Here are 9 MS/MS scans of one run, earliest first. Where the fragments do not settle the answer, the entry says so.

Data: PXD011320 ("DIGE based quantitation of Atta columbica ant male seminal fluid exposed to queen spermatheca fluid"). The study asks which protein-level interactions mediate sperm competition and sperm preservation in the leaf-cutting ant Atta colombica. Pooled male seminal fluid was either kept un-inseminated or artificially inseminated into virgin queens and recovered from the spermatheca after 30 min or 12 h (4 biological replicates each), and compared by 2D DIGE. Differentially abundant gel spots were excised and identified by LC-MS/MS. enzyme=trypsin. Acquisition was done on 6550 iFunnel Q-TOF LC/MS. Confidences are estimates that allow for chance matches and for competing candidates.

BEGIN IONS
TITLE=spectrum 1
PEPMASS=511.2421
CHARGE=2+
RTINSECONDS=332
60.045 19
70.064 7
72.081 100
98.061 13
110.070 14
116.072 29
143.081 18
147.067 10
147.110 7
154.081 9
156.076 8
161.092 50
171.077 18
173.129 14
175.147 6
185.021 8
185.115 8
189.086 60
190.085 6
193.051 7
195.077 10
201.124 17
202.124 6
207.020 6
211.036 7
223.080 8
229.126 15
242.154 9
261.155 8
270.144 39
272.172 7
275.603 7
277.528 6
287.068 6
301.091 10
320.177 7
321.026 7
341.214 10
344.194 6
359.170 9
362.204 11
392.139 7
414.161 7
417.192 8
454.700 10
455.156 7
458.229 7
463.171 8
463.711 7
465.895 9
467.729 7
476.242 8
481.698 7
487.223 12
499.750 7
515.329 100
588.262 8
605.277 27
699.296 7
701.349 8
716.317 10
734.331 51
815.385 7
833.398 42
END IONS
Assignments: y1 +K at 147.110, y3 +GG at 261.155, y4 +T at 362.204, y5 +N at 476.242, y6 +E at 605.277, y7 +E at 734.331, y8 +V at 833.398, y9++ +T at 467.729, b2 +ST at 189.086, b4 +VE at 417.192, y4-H2O at 344.194, y5-H2O at 458.229, y6-NH3 at 588.262, y7-H2O at 716.317, y8-H2O at 815.385, b2-H2O at 171.077, b3-H2O at 270.144, a1 at 60.045, a2 at 161.092, TV-CO internal at 173.129, TV internal at 201.124, immonium V at 72.081, TV internal iso1 at 202.124
Match: STVEENTGGK (0.99)
Theoretical neutral mass: 1020.4724 Da
Matched intensity: 53%
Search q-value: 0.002

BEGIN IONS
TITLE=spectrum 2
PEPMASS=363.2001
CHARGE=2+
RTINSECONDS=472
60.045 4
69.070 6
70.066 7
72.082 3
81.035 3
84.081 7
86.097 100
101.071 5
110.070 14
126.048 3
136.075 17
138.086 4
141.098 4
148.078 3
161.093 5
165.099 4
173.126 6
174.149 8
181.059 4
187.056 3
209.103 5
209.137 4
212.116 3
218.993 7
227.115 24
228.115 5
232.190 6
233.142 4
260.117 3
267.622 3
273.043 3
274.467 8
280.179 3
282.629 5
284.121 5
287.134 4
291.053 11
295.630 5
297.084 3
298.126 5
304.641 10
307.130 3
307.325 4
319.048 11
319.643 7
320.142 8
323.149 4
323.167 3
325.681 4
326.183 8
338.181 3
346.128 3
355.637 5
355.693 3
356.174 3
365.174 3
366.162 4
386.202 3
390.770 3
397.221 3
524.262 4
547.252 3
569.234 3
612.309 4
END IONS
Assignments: y2 +HA at 227.115, y3 +V at 326.183, y4 +A at 397.221, y6 +SQ at 612.309, y2-H2O at 209.103, a2 at 173.126, SQA internal at 287.134, SQAV internal at 386.202, immonium S at 60.045, immonium V at 72.082, immonium L/I at 86.097, immonium Q at 101.071, immonium H at 110.070
Match: ISQAVHA (0.65)

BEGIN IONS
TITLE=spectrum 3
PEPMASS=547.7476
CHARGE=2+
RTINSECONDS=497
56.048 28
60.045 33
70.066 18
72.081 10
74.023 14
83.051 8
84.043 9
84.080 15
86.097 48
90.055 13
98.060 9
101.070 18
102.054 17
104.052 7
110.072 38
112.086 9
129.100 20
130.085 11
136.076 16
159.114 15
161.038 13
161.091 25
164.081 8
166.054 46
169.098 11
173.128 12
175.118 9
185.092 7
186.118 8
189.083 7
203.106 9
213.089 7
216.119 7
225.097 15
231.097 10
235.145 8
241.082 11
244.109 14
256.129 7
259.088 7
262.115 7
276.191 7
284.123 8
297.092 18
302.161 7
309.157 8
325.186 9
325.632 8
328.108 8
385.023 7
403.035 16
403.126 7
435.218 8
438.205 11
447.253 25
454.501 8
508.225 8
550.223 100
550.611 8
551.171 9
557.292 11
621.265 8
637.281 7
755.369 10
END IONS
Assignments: y1 +M[Oxidation] at 166.054, y2 +M at 297.092, y5 +PVQ at 621.265, b2 +EE at 259.088, b2-H2O at 241.082, b3-H2O at 328.108, a1 at 102.054, a2 at 231.097, immonium S at 60.045, immonium P at 70.066, immonium V at 72.081, immonium E-H2O at 84.043, immonium K-NH3 at 84.080, immonium Q at 101.070, immonium M at 104.052
Match: EESKPVQMM[Oxidation] (0.40)

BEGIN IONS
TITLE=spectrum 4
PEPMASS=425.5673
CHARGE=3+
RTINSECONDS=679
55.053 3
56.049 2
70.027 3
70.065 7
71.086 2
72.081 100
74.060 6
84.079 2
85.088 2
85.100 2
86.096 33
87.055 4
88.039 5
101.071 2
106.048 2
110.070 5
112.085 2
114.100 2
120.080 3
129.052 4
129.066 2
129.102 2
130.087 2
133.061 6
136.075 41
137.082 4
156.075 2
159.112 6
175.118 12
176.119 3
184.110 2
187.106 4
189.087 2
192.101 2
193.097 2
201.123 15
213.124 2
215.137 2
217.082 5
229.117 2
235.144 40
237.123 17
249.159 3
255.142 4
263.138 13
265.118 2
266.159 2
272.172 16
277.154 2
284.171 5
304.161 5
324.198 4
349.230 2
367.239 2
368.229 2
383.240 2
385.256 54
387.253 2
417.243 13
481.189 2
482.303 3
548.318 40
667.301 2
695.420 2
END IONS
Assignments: y1++ +K at 74.060, y2 +H at 284.171, y3 +V at 383.240, y4 +V at 482.303, y6 +NV at 695.420, b2 +TY at 265.118, b4 +TD at 481.189, y1-H2O at 129.102, y1-NH3 at 130.087, y2-H2O at 266.159, a2 at 237.123, immonium V at 72.081, immonium K-NH3 at 84.079, immonium N at 87.055, immonium D at 88.039, immonium H at 110.070, immonium Y at 136.075
Match: TYTDVNVVVHK (0.50)

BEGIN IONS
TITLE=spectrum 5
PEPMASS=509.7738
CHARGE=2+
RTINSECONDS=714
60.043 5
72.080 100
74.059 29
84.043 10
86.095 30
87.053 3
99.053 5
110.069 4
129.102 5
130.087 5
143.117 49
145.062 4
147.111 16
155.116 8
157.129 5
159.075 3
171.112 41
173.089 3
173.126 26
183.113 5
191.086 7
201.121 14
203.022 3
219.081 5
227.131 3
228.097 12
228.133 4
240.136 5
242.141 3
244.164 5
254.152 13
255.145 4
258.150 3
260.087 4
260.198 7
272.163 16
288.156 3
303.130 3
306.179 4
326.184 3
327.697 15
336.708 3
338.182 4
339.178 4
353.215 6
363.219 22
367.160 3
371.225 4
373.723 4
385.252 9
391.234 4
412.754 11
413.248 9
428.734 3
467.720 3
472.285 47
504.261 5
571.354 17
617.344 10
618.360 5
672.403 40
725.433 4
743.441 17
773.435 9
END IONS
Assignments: y1 +K at 147.111, y2 +I at 260.198, y4 +ED at 504.261, y5 +I at 617.344, y7 +GV at 773.435, b2 +GS at 145.062, b4 +TG at 303.130, y1-H2O at 129.102, y1-NH3 at 130.087, y8-H2O++ at 428.734, b3-H2O at 228.097, TGVI internal at 371.225, immonium S at 60.043, immonium V at 72.080, immonium T at 74.059, immonium E-H2O at 84.043, immonium L/I at 86.095
Match: GSTGVIEDIK (0.90)
Theoretical neutral mass: 1017.5342 Da
Matched intensity: 35%
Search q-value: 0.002

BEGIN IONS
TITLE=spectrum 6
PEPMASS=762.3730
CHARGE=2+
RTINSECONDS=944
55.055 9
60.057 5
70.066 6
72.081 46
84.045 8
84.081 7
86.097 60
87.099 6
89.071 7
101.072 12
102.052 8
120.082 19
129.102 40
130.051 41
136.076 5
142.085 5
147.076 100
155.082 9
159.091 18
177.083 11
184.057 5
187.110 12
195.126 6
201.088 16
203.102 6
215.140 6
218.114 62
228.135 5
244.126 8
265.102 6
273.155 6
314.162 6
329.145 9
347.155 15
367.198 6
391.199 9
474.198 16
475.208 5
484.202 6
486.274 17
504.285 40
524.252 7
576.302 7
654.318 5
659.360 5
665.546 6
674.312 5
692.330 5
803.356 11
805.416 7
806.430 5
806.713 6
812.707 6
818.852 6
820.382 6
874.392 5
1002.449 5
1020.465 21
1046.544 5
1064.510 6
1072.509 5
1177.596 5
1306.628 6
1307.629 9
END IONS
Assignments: y1 +Q at 147.076, y2 +A at 218.114, y3 +E at 347.155, y10 at 1020.465, b3 +FDK at 391.199, b4 +L at 504.285, b7 +PGF at 805.416, b10 +GDS at 1064.510, b11 +I at 1177.596, b12 +E at 1306.628, y1-NH3 at 130.051, y2-NH3 at 201.088, y3-H2O at 329.145, y10-H2O at 1002.449, b4-H2O at 486.274, b10-NH3++ at 524.252, PG internal at 155.082, PGFGD internal at 474.198, immonium P at 70.066, immonium E-H2O at 84.045, immonium K-NH3 at 84.081, immonium L/I at 86.097, immonium Q at 101.072, immonium F at 120.082, b12 iso1 at 1307.629
Match: FDKLPGFGDSIEAQ (0.99)
Theoretical neutral mass: 1522.7304 Da
Matched intensity: 61%
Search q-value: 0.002

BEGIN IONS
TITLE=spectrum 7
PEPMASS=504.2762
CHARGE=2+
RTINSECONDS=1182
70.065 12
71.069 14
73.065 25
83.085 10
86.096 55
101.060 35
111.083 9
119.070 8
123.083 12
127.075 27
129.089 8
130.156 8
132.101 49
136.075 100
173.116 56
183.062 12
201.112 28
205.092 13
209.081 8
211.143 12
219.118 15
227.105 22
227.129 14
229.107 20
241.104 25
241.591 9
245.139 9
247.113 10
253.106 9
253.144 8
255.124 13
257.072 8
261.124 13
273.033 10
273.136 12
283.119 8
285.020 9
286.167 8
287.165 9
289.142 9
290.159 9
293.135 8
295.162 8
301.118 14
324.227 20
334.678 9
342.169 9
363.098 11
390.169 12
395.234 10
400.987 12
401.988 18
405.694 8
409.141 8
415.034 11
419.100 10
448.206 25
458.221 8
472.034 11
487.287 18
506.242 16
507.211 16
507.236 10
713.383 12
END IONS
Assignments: y1 +L at 132.101, y2 +Y at 295.162, b2 +YP at 261.124, b4 +IL at 487.287, b6 +PE at 713.383, PIL internal at 324.227, immonium P at 70.065, immonium L/I at 86.096, immonium Y at 136.075
Match: YPILPEYL (0.40)

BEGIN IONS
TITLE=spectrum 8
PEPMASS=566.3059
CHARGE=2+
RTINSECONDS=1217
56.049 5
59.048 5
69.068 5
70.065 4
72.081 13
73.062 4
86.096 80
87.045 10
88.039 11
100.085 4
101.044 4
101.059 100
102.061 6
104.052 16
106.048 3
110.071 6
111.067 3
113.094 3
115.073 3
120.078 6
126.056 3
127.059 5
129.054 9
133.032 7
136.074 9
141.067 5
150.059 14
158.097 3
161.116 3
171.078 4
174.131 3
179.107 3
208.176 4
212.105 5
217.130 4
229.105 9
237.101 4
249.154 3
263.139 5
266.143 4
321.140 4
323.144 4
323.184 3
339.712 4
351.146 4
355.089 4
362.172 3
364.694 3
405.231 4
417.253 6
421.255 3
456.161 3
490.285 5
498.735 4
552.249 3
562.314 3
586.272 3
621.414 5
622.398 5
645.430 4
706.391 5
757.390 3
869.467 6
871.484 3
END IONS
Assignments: y1 +M at 150.059, y2 +I at 263.139, b4 at 421.255, b6 +WV at 706.391, b7 +Y at 869.467, HWVY internal at 586.272, immonium V at 72.081, immonium L/I at 86.096, immonium M at 104.052, immonium H at 110.071, immonium Y at 136.074
Match: LLGHWVYIM (0.45)

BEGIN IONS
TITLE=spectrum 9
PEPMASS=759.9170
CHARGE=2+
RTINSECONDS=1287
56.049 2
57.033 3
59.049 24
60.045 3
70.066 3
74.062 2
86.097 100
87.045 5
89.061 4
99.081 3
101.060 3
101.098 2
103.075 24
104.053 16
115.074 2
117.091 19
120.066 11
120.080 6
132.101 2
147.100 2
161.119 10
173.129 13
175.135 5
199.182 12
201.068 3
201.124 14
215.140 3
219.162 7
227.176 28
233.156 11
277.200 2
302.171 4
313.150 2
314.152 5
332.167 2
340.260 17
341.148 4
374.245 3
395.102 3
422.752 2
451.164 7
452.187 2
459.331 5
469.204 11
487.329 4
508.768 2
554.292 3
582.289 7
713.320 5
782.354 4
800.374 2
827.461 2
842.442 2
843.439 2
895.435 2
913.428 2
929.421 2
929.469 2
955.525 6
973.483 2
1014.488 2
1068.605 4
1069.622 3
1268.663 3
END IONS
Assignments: y1 +T at 120.066, b2 +LL at 227.176, b3 +L at 340.260, b4 +F at 487.329, b7 +PNE at 827.461, b8 +Q at 955.525, b9 +L at 1068.605, y2-H2O at 215.140, y3-H2O at 302.171, y9-H2O at 1014.488, b11-H2O at 1268.663, a2 at 199.182, a4 at 459.331, SL-CO internal at 173.129, SL internal at 201.124, LMS-H2O internal at 314.152, LMS internal at 332.167, PNE internal at 341.148, LLF internal at 374.245, PNEQ internal at 469.204, PNEQL internal at 582.289, immonium S at 60.045, immonium P at 70.066, immonium L/I at 86.097, immonium M at 104.053, immonium F at 120.080
Match: LLLFPNEQLMSLT (0.99)
Theoretical neutral mass: 1517.8164 Da
Matched intensity: 61%
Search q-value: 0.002